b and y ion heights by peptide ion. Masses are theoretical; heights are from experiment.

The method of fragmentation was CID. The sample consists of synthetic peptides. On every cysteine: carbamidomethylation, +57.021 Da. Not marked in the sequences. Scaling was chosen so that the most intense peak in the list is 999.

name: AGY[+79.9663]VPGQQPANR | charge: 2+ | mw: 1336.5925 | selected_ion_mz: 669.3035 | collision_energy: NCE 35
M/Z	relative abundance	assignment
360.20	10	y3
372.10	290	b3
434.23	40	y8 2+
457.25	260	y4
471.16	529	b4
483.76	20	y9 2+
568.22	40	b5
585.31	120	y5
605.27	60	y10 2+
625.24	50	b6
633.78	40	y11 2+
713.37	20	y6
753.30	110	b7
770.39	40	y7
867.44	999	y8
881.36	250	b8
966.51	80	y9
978.41	20	b9
1049.45	10	b10
1163.49	20	b11
END

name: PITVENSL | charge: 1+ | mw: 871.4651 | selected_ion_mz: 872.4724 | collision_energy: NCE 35
M/Z	relative abundance	assignment
312.19	160	b3
333.18	40	y3
411.26	300	b4
462.22	200	y4
540.30	829	b5
561.29	230	y5
654.35	809	b6
662.34	350	y6
741.38	999	b7
775.42	50	y7
END

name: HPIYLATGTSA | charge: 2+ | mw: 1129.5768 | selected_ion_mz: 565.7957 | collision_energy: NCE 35
M/Z	relative abundance	assignment
177.09	240	y2
278.13	80	y3
335.16	160	y4
436.20	679	y5
477.76	400	b9 2+
507.24	360	y6
511.27	80	b4
521.27	919	b10 2+
620.33	80	y7
624.35	240	b5
695.39	679	b6
783.39	120	y8
796.44	480	b7
853.46	120	b8
896.47	80	y9
954.50	999	b9
END

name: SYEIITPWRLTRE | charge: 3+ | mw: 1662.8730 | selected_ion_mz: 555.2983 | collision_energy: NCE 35
M/Z	relative abundance	assignment
251.10	90	b2
380.15	90	b3
479.27	60	y7 2+
493.23	90	b4
518.29	40	y4
529.79	260	y8 2+
586.33	280	y9 2+
606.31	50	b5
642.87	380	y10 2+
707.36	999	b6
758.92	40	b12 2+
788.93	10	y12 2+
804.41	10	b7
END

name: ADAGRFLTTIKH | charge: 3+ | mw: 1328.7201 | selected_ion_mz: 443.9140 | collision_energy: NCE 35
M/Z	relative abundance	assignment
156.08	140	y1
187.07	150	b2
249.66	50	y4 2+
258.11	30	b3
284.17	30	y2
300.18	120	y5 2+
309.65	20	b6 2+
356.72	40	y6 2+
366.20	130	b7 2+
397.26	60	y3
416.72	70	b8 2+
471.23	20	b5
498.30	180	y4
508.31	10	y8 2+
536.82	220	y9 2+
572.34	999	y10 2+
587.83	20	b11 2+
599.35	230	y5
618.30	40	b6
629.85	270	y11 2+
712.44	10	y6
731.38	70	b7
832.43	20	b8
1046.56	50	b10
END

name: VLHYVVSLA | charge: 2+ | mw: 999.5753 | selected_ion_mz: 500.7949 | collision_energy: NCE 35
M/Z	relative abundance	assignment
203.14	50	y2
290.17	70	y3
350.22	10	b3
389.24	40	y4
399.73	30	b7 2+
456.27	999	b8 2+
488.31	10	y5
612.35	130	b5
651.37	10	y6
711.42	250	b6
788.43	30	y7
798.45	230	b7
911.53	40	b8
END

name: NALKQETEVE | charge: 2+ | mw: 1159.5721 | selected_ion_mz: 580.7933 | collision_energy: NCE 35
M/Z	relative abundance	assignment
186.09	40	b2
247.13	250	y2
299.17	150	b3
376.17	30	y3
393.21	10	b7 2+
427.27	20	b4
457.73	470	b8 2+
477.22	100	y4
488.25	20	y8 2+
507.27	999	b9 2+
523.77	30	y9 2+
555.32	30	b5
606.26	10	y5
684.37	120	b6
734.32	60	y6
785.42	90	b7
862.42	220	y7
914.46	689	b8
975.50	150	y8
1013.53	280	b9
END

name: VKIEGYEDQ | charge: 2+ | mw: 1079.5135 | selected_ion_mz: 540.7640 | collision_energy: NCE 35
M/Z	relative abundance	assignment
228.17	141	b2
262.10	188	y2
341.25	106	b3
345.69	12	b6 2+
391.15	247	y3
410.22	82	b7 2+
467.73	999	b8 2+
470.30	505	b4
491.23	94	y8 2+
527.32	94	b5
554.21	71	y4
611.23	458	y5
690.38	811	b6
740.27	153	y6
819.42	353	b7
853.36	341	y7
934.45	870	b8
981.45	47	y8
END

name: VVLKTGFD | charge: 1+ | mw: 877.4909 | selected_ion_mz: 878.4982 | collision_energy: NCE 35
M/Z	relative abundance	assignment
281.11	10	y2
312.23	90	b3
439.18	70	y4
440.32	200	b4
541.37	599	b5
567.28	659	y5
598.39	250	b6
680.36	799	y6
745.46	999	b7
779.43	30	y7
END

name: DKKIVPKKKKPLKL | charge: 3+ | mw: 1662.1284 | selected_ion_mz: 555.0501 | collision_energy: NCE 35
M/Z	relative abundance	assignment
244.13	33	b2
260.20	33	y2
372.22	33	b3
405.27	66	b7 2+
427.81	82	y7 2+
469.31	82	b8 2+
470.33	82	y4
485.31	33	b4
491.86	16	y8 2+
533.36	33	b9 2+
540.39	246	y9 2+
584.38	115	b5
589.92	229	y10 2+
597.41	66	b10 2+
598.43	49	y5
646.46	508	y11 2+
702.48	98	b12 2+
710.51	999	y12 2+
726.52	147	y6
766.52	82	b13 2+
809.52	49	b7
854.62	16	y7
1079.77	33	y9
END

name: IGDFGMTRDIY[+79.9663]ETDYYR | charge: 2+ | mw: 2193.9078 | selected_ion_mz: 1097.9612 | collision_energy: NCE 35
M/Z	relative abundance	assignment
338.18	20	y2
501.25	470	y3
616.27	50	y4
717.32	130	y5
739.80	20	b12 2+
787.83	20	y11 2+
846.36	60	y6
847.84	30	b14 2+
853.35	40	y12 2+
878.42	90	b8
881.86	30	y13 2+
929.37	20	b15 2+
955.39	999	y14 2+
993.45	150	b9
1010.91	30	b16 2+
1012.91	150	y15 2+
1041.42	70	y16 2+
1089.39	100	y7
1106.53	10	b10
1202.48	100	y8
1317.50	100	y9
1349.56	40	b11
1478.60	60	b12
1694.68	230	b14
1857.74	30	b15
END

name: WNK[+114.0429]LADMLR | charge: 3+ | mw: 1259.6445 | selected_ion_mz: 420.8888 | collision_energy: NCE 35
M/Z	relative abundance	assignment
175.12	130	y1
210.13	30	y3 2+
267.64	150	y4 2+
272.14	30	b3 2+
288.20	250	y2
301.13	80	b2
303.16	220	y5 2+
328.68	470	b4 2+
359.70	50	y6 2+
364.20	460	b5 2+
480.77	110	y7 2+
487.23	50	b7 2+
534.27	999	y4
537.79	90	y8 2+
543.27	90	b3
605.31	759	y5
656.35	130	b4
718.39	20	y6
727.39	70	b5
842.42	20	b6
END

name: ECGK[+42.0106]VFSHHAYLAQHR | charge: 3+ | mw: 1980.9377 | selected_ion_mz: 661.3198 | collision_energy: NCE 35
M/Z	relative abundance	assignment
256.14	20	y4 2+
259.11	10	b4 2+
290.08	40	b2
312.18	40	y2
312.68	30	y5 2+
347.10	40	b3
382.18	10	b6 2+
394.21	40	y6 2+
425.69	20	b7 2+
429.73	90	y7 2+
440.24	70	y3
494.22	20	b8 2+
498.26	90	y8 2+
511.27	190	y4
517.21	110	b4
562.75	60	b9 2+
566.79	170	y9 2+
598.27	300	b10 2+
610.31	450	y10 2+
616.28	100	b5
624.36	300	y5
679.80	70	b11 2+
683.84	729	y11 2+
733.38	999	y12 2+
736.34	90	b12 2+
763.34	60	b6
771.86	30	b13 2+
787.42	300	y6
818.43	100	y13 2+
835.89	30	b14 2+
846.94	689	y14 2+
850.38	20	b7
858.46	130	y7
904.42	80	b15 2+
926.95	30	y15 2+
987.44	10	b8
995.52	50	y8
1124.49	20	b9
END

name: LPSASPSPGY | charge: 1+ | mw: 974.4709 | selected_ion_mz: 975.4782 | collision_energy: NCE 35
M/Z	relative abundance	assignment
336.16	879	y3
369.21	50	b4
423.19	90	y4
456.25	300	b5
520.24	999	y5
553.30	60	b6
607.27	380	y6
640.33	859	b7
678.31	150	y7
737.38	80	b8
765.34	110	y8
794.40	789	b9
862.39	509	y9
END